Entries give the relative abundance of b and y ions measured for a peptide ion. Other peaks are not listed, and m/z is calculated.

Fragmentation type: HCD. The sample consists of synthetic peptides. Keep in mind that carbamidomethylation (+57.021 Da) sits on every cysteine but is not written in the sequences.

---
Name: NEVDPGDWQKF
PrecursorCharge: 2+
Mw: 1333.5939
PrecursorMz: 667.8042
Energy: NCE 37
mz: [166.086, 244.093, 294.181, 343.161, 422.240, 439.214, 458.188, 546.261, 608.319, 723.346, 727.289, 780.367, 877.420, 992.447, 1091.516]
intensity: [11, 100, 33, 24, 8, 9, 2, 1, 11, 4, 1, 9, 62, 5, 2]
ion: ["y1", "b2", "y2", "b3", "y3", "y7^2", "b4", "y9^2", "y4", "y5", "b7", "y6", "y7", "y8", "y9"]

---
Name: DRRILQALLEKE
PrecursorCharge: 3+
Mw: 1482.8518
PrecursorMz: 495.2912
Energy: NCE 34
mz: [148.060, 214.622, 271.164, 272.135, 276.155, 316.187, 327.706, 391.735, 405.198, 427.254, 483.796, 518.282, 540.338, 604.859, 631.366, 654.405, 668.907, 702.403, 830.462, 853.500, 966.584, 1079.668]
intensity: [45, 2, 1, 1, 25, 1, 1, 4, 3, 17, 55, 4, 55, 100, 1, 1, 22, 1, 1, 1, 1, 1]
ion: ["y1", "b3^2", "b4^2", "b2", "y2", "y5^2", "b5^2", "b6^2", "y3", "b7^2", "b8^2", "y4", "b9^2", "b10^2", "y5", "b5", "b11^2", "y6", "y7", "b7", "b8", "b9"]

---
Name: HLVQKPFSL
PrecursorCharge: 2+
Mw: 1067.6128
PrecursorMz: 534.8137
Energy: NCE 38
mz: [110.071, 132.102, 219.134, 251.150, 350.219, 352.216, 366.202, 425.750, 463.255, 478.277, 591.350, 606.372, 719.409, 818.477, 850.493, 931.561]
intensity: [100, 6, 11, 78, 19, 7, 5, 2, 26, 21, 16, 8, 2, 6, 1, 2]
ion: ["immonium H", "y1", "y2", "b2", "b3", "b6^2", "y3", "b7^2", "y4", "b4", "y5", "b5", "y6", "y7", "b7", "y8"]

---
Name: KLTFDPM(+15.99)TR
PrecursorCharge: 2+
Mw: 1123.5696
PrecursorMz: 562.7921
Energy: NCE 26
mz: [175.119, 242.186, 343.234, 442.203, 490.302, 520.255, 605.329, 635.282, 782.350, 849.417, 883.398, 950.465, 996.482]
intensity: [4, 26, 8, 1, 3, 100, 52, 14, 26, 1, 96, 1, 44]
ion: ["y1", "b2", "b3", "y7^2", "b4", "y4", "b5", "y5", "y6", "b7", "y7", "b8", "y8"]

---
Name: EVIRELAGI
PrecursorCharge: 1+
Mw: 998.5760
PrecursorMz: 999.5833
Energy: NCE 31
mz: [229.118, 342.202, 498.303, 627.346, 658.388, 740.430, 771.472, 811.467, 868.489, 870.541]
intensity: [57, 21, 100, 68, 36, 39, 17, 53, 81, 90]
ion: ["b2", "b3", "b4", "b5", "y6", "b6", "y7", "b7", "b8", "y8"]

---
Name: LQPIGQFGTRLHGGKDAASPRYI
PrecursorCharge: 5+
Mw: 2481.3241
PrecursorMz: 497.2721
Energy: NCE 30
mz: [132.102, 242.150, 274.663, 318.179, 451.266, 469.261, 510.777, 539.288, 547.966, 548.319, 566.973, 567.799, 615.995, 616.667, 635.351, 658.682, 677.689, 678.029, 706.388, 715.383, 777.425, 849.955, 892.452, 923.490, 924.497, 1016.540]
intensity: [16, 40, 6, 4, 5, 3, 3, 4, 3, 43, 18, 13, 26, 13, 27, 4, 90, 100, 23, 30, 17, 5, 16, 9, 4, 3]
ion: ["y1", "b2", "y4^2", "y5^2", "y3", "b13^3", "y9^2", "y10^2", "y15^3", "y4", "y16^3", "y11^2", "y17^3", "b18^3", "y5", "y18^3", "y19^3", "b20^3", "y6", "y20^3", "y7", "y16^2", "y8", "y17^2", "b18^2", "b20^2"]

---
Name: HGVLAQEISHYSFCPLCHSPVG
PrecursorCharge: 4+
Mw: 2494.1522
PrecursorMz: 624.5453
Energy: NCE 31
mz: [195.088, 239.642, 272.160, 294.156, 303.672, 359.193, 407.240, 424.735, 433.713, 478.277, 496.251, 536.780, 606.336, 618.312, 656.282, 661.828, 712.996, 735.362, 735.378, 742.007, 769.366, 774.358, 807.381, 815.378, 866.419, 920.446, 935.495, 1000.461, 1072.553]
intensity: [20, 5, 4, 26, 5, 5, 23, 3, 15, 26, 6, 28, 14, 43, 13, 100, 15, 65, 65, 45, 3, 9, 9, 51, 33, 9, 11, 9, 5]
ion: ["b2", "b5^2", "y3", "b3", "b6^2", "y4", "b4", "b8^2", "y8^2", "b5", "y5", "b10^2", "b6", "b11^2", "y6", "b12^2", "b18^3", "b13^2", "b7", "b19^3", "y7", "b20^3", "b21^3", "b14^2", "y8", "b16^2", "b9", "b17^2", "b10"]

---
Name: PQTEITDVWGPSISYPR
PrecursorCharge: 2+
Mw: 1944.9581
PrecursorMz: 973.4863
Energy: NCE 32
mz: [175.119, 226.119, 272.172, 327.166, 435.235, 456.209, 522.267, 569.293, 635.351, 670.341, 722.383, 785.368, 819.436, 876.457, 884.436, 1062.537, 1070.515, 1127.537, 1161.605, 1276.632, 1377.680, 1490.764, 1619.806, 1720.854]
intensity: [4, 68, 15, 27, 6, 43, 16, 17, 3, 6, 3, 18, 32, 84, 7, 100, 1, 3, 48, 33, 73, 30, 15, 36]
ion: ["y1", "b2", "y2", "b3", "y3", "b4", "y4", "b5", "y5", "b6", "y6", "b7", "y7", "y8", "b8", "y9", "b9", "b10", "y10", "y11", "y12", "y13", "y14", "y15"]

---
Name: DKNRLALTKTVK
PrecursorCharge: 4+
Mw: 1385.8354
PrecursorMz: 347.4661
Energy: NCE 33
mz: [147.113, 174.118, 238.166, 244.129, 246.181, 257.640, 288.689, 314.182, 343.897, 345.231, 347.229, 349.701, 380.750, 381.228, 381.912, 406.243, 414.251, 424.610, 456.767, 475.324, 514.273, 520.814, 571.338, 572.364, 576.372, 627.357, 689.456, 698.394, 760.493, 811.478, 912.526]
intensity: [100, 5, 1, 4, 36, 9, 5, 11, 1, 4, 63, 30, 2, 2, 14, 11, 3, 2, 4, 12, 6, 3, 3, 3, 13, 5, 2, 22, 1, 11, 3]
ion: ["y1", "y3^2", "y4^2", "b2", "y2", "b4^2", "y5^2", "b5^2", "y9^3", "y6^2", "y3", "b6^2", "y7^2", "b10^3", "y10^3", "b7^2", "b11^3", "y11^3", "b8^2", "y4", "b4", "b9^2", "b10^2", "y10^2", "y5", "b5", "y6", "b6", "y7", "b7", "b8"]

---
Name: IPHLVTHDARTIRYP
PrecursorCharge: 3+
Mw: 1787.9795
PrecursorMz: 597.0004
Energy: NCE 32
mz: [116.071, 211.144, 348.203, 438.756, 461.287, 560.355, 564.799, 615.323, 649.367, 664.857, 721.399, 789.929, 838.455, 876.505, 913.489]
intensity: [7, 5, 12, 100, 3, 2, 5, 19, 2, 65, 88, 52, 12, 4, 5]
ion: ["y1", "b2", "b3", "y7^2", "b4", "b5", "y9^2", "y10^2", "y5", "y11^2", "y12^2", "y13^2", "y14^2", "y7", "b8"]

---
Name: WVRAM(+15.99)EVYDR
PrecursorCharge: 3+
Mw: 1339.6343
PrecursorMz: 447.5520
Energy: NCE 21
mz: [175.119, 221.632, 227.108, 257.150, 276.642, 286.155, 290.146, 330.668, 395.189, 414.681, 444.723, 450.200, 453.209, 513.293, 526.255, 528.251, 552.278, 577.785, 583.769, 660.329, 681.320, 789.371, 888.440, 899.393]
intensity: [6, 1, 2, 1, 2, 4, 3, 4, 9, 1, 5, 1, 40, 1, 1, 52, 8, 100, 1, 2, 5, 8, 1, 1]
ion: ["y1", "b3^2", "y3^2", "b4^2", "y4^2", "b2", "y2", "b5^2", "b6^2", "y6^2", "b7^2", "y7^2", "y3", "b4", "b8^2", "y8^2", "y4", "y9^2", "b9^2", "b5", "y5", "b6", "b7", "y7"]

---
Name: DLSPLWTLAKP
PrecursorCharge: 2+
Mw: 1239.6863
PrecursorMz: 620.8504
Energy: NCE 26
mz: [116.071, 229.118, 244.166, 315.203, 316.150, 413.203, 428.287, 463.279, 506.795, 526.287, 529.334, 712.366, 715.414, 813.414, 828.498, 925.551, 997.535, 1012.583, 1125.667]
intensity: [60, 81, 28, 8, 53, 4, 6, 100, 54, 4, 17, 7, 25, 5, 9, 97, 14, 51, 3]
ion: ["y1", "b2", "y2", "y3", "b3", "b4", "y4", "y8^2", "y9^2", "b5", "y5", "b6", "y6", "b7", "y7", "y8", "b9", "y9", "y10"]